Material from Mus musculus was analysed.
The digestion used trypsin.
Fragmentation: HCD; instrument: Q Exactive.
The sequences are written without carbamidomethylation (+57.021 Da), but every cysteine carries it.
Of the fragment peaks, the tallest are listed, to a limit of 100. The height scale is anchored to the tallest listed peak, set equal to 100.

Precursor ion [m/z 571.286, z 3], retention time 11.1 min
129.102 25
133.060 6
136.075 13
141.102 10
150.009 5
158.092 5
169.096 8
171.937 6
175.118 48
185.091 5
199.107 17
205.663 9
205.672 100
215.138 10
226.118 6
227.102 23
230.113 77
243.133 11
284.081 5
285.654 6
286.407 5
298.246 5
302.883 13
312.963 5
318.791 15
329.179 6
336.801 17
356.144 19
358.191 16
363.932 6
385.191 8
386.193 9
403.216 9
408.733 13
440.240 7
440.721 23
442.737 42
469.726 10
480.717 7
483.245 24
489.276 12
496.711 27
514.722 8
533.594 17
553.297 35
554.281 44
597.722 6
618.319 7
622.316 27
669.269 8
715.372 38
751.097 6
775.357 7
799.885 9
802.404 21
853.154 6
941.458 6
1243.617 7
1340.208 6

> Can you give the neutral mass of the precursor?
From (m/z − 1.00728) × 3 we get 1710.836 Da.

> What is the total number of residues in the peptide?
Residues: 15.

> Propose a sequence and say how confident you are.
IPEEPTDKSPETVNR, probability 0.99

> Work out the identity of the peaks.
y1-NH3 158.092, y1 175.118, y6^2+ 358.191, y4 489.276, y14^3+ 533.594, y5 618.319, y11^2+ 622.316, y6 715.372, y14^2+ 799.885, y7 802.404, y11 1243.617